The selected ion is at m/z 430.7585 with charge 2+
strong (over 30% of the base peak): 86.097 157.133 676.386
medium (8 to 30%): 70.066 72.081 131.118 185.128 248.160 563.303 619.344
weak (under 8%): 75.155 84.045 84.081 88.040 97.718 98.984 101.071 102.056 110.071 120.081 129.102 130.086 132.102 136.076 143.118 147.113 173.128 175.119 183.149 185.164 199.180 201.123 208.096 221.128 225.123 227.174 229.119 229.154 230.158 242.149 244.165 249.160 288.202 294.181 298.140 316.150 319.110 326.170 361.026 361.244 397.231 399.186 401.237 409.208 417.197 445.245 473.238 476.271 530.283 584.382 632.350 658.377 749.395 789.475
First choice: ALLSDLTK - 0.99
PTMs: none | Explained intensity: 64% | Backbone bonds with an ion: 7 of 7 | Neutral mass: 859.502 Da | Specificity: one end was not made by the enzyme
Fragment annotation:
84.081,imm(K-NH3)
86.097,imm(L/I)
88.040,imm(D)
129.102,y1-H2O
130.086,y1-NH3
147.113,y1
157.133,a2
173.128,int(LS-CO)
185.128,b2
199.180,int(LL-CO)
201.123,int(LS)
227.174,int(LL)
229.119,int(DL)
248.160,y2
298.140,int(LSD-H2O)
316.150,int(LSD)
361.244,y3
417.197,int(SDLT)
476.271,y4
563.303,y5
658.377,y6-H2O
676.386,y6
789.475,y7

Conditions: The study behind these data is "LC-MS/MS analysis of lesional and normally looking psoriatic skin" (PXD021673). Taxon: Homo sapiens. Sample details: material: healthy skin; clinical group: healthy volunteer. Enzyme used for proteolysis: trypsin. The measurements used Q Exactive as the mass spectrometer and HCD for fragmentation.